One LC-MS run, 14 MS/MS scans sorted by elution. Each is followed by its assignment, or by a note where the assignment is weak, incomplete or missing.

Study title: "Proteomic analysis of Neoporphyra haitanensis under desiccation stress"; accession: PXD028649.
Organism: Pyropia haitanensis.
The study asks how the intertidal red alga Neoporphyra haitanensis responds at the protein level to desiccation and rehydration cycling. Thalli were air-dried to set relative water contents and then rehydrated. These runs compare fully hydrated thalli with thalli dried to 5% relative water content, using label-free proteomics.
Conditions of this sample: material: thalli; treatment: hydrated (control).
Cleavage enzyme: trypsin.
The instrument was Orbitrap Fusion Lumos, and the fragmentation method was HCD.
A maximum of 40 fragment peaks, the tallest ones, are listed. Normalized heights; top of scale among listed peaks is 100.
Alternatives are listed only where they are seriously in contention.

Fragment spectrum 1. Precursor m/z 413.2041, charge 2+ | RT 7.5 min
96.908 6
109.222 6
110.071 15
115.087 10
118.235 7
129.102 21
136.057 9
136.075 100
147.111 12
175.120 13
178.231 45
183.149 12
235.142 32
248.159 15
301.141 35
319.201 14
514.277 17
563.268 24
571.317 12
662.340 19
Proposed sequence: YVDEATK [90%]
What each peak is:
129.102 → y1-H2O
136.075 → imm Y
147.111 → y1
235.142 → a2
248.159 → y2
319.201 → y3
563.268 → y5
662.340 → y6

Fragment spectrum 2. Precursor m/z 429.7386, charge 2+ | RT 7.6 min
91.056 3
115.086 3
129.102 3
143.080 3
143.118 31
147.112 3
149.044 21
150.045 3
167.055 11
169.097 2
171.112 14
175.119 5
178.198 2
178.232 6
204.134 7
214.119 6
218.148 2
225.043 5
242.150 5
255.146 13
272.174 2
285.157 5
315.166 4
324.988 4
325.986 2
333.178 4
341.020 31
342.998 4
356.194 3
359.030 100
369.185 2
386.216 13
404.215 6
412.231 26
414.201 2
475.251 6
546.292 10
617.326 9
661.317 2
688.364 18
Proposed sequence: AVAGGDLAGK [75%]
What each peak is:
129.102 → y1-H2O
143.118 → a2
147.112 → y1
171.112 → b2
204.134 → y2
242.150 → b3
285.157 → VAGG internal
356.194 → b5
617.326 → y7
688.364 → y8

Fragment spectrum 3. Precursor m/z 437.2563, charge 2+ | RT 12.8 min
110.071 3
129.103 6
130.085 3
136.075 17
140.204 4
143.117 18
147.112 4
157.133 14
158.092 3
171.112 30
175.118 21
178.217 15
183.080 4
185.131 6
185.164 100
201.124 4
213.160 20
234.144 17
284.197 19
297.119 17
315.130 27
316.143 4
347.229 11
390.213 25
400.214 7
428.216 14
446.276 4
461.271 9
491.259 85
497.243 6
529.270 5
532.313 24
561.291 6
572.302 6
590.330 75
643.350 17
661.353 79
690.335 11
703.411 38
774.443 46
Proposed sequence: VIEANLSK [99%]
What each peak is:
129.103 → y1-H2O
130.085 → y1-NH3
147.112 → y1
185.164 → a2
201.124 → LS internal
213.160 → b2
234.144 → y2
297.119 → EAN-H2O internal
315.130 → EAN internal
347.229 → y3
428.216 → IEAN internal
461.271 → y4
532.313 → y5
643.350 → y6-H2O
661.353 → y6
774.443 → y7

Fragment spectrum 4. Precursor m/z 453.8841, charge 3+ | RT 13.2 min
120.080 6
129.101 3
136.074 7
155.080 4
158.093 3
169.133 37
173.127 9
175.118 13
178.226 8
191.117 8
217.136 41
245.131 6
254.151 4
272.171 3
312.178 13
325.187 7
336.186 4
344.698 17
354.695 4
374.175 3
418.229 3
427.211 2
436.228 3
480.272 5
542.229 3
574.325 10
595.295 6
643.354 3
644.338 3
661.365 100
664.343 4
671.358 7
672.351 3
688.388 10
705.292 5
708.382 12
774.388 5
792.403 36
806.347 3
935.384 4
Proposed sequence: no reliable match

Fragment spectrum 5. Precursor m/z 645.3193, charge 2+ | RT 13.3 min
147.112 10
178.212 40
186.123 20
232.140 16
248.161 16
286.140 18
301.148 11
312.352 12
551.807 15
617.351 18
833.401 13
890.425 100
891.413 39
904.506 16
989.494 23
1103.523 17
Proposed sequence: VSNVGENQVMGR [90%]
What each peak is:
232.140 → y2
286.140 → VGE internal
301.148 → b3
833.401 → y7
890.425 → y8
989.494 → y9
1103.523 → y10

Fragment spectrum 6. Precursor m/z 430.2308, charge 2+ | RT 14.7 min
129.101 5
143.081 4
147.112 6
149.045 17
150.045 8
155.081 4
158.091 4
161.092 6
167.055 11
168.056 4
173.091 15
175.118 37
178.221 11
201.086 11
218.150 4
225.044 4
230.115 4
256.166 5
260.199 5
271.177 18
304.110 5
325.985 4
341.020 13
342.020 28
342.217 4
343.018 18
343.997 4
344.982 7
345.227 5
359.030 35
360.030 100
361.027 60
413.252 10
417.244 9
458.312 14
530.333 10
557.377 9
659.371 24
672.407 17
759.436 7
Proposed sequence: AEEILER [55%]
What each peak is:
158.091 → y1-NH3
173.091 → a2
175.118 → y1
201.086 → b2
417.244 → y3
530.333 → y4
659.371 → y5

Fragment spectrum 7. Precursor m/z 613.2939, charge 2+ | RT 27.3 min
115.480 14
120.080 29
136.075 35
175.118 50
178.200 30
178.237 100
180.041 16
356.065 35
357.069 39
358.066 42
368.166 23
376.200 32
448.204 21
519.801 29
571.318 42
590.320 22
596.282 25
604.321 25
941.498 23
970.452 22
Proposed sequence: no reliable match

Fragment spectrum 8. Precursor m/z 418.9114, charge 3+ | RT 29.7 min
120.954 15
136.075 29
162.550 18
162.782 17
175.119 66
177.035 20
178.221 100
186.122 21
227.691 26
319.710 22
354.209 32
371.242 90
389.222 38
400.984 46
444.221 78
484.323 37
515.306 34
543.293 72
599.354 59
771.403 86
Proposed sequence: TRGEVLDLPVR [99%]
What each peak is:
175.119 → y1
186.122 → y3²⁺
354.209 → y3-NH3
371.242 → y3
444.221 → b4
484.323 → y4
543.293 → b5
599.354 → y5
771.403 → b7

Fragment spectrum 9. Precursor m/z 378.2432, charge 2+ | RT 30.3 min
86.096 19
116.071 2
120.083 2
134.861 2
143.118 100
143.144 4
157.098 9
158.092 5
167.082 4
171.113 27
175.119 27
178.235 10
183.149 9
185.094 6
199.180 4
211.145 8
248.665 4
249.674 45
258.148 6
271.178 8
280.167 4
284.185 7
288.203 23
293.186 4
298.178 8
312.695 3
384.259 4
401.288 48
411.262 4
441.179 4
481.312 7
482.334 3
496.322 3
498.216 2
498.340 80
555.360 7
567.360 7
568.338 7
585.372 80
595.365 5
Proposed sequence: GLSPLLR [85%]
What each peak is:
86.096 → imm L/I
143.118 → a2
157.098 → SP-CO internal
158.092 → y1-NH3
167.082 → SP-H2O internal
171.113 → b2
175.119 → y1
183.149 → PL-CO internal
185.094 → SP internal
211.145 → PL internal
249.674 → y4²⁺
258.148 → b3
271.178 → y2-NH3
280.167 → LSP-H2O internal
284.185 → y5-H2O²⁺
288.203 → y2
298.178 → LSP internal
384.259 → y3-NH3
401.288 → y3
411.262 → LSPL internal
481.312 → y4-NH3
498.340 → y4
567.360 → y5-H2O
585.372 → y5

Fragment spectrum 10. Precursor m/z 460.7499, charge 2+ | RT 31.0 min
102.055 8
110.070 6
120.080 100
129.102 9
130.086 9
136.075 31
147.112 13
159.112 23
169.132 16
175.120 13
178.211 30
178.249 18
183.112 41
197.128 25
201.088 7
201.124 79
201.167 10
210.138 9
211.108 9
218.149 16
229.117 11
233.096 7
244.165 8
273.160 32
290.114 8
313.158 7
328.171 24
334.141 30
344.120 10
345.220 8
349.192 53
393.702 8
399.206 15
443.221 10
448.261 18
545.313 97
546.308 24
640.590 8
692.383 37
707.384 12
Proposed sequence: EVFPVMAK [95%]
What each peak is:
102.055 → a1
120.080 → imm F
129.102 → y1-H2O
130.086 → y1-NH3
147.112 → y1
169.132 → PV-CO internal
197.128 → PV internal
201.124 → a2
211.108 → b2-H2O
218.149 → y2
229.117 → b2
273.160 → y5²⁺
328.171 → PVM internal
349.192 → y3
399.206 → PVMA internal
448.261 → y4
545.313 → y5
692.383 → y6

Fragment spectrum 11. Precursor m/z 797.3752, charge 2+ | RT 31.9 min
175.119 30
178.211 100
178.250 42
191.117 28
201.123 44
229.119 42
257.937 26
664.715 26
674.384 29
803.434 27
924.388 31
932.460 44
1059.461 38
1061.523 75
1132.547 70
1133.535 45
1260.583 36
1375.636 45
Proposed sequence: FADGAAEEESVEALR [99%]
What each peak is:
175.119 → y1
191.117 → a2
201.123 → VE-CO internal
229.119 → VE internal
674.384 → y6
803.434 → y7
932.460 → y8
1061.523 → y9
1132.547 → y10
1260.583 → y12
1375.636 → y13

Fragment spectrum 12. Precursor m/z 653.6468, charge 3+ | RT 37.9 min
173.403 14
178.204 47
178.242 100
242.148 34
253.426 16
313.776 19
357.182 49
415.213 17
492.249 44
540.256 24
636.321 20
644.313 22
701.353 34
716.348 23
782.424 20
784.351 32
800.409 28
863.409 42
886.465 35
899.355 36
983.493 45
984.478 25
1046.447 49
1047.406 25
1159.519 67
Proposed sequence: EKSENLVLFDEDTYEK [90%]
What each peak is:
540.256 → y4
644.313 → b11-NH3²⁺
701.353 → b6
784.351 → y6
800.409 → b7
899.355 → y7
1046.447 → y8
1159.519 → y9

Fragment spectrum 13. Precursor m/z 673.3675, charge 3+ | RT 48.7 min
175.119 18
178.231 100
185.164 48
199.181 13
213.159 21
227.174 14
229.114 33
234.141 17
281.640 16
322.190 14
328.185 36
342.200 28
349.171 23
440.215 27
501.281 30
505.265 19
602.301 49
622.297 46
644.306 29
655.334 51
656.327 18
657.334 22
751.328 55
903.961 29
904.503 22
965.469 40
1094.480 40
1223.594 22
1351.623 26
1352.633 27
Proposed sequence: LVDLLIEKETIEGNEFR [95%]
What each peak is:
175.119 → y1
185.164 → a2
213.159 → b2
322.190 → y2
328.185 → b3
342.200 → DLL internal
622.297 → y5
751.328 → y6
965.469 → y8
1351.623 → y11
1352.633 → y11 M+1

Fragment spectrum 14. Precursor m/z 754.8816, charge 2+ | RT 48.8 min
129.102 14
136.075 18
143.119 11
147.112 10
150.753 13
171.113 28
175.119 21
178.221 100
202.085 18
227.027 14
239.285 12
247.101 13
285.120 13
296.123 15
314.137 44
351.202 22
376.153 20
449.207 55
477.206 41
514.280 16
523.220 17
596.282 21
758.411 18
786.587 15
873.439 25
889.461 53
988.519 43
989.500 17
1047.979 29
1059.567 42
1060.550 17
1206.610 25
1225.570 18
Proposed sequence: unidentified